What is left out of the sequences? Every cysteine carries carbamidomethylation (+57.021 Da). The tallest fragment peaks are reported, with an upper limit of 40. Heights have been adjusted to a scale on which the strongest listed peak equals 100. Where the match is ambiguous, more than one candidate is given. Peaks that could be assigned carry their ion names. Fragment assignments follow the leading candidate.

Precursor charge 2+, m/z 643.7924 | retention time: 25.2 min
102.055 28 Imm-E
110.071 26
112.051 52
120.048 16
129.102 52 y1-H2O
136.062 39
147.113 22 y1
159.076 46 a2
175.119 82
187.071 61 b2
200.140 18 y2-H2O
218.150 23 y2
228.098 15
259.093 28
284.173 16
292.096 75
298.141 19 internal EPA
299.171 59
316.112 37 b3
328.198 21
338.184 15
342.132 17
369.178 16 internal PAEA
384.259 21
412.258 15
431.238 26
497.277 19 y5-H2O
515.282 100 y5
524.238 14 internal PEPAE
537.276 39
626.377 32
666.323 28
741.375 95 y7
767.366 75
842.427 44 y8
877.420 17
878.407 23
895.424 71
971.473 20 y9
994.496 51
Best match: DAEETPEPAEAK
Confidence: 0.99
Modified residues: none
Theoretical neutral mass: 1285.5674 Da
Mass error: +2.2 ppm
Explained intensity: 42%
Bond coverage: 7 of 11
Protein match: Serine/threonine-protein phosphatase 6 regulatory subunit 3 (Ppp6r3, Q922D4)
Precursor neutral mass: 1285.570 Da
Residues whose order the peaks leave open: D1-A2, P6-E7, P8-E10

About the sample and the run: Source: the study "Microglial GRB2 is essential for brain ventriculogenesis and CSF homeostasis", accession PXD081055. The analysed material came from Mus musculus. Sample details: material: whole brain; genotype: microglia-specific Grb2 knockout (Cx3cr1-Cre Grb2 fl/fl); health: hydrocephalus. The digest was prepared with trypsin. Acquisition: HCD on Q Exactive Plus.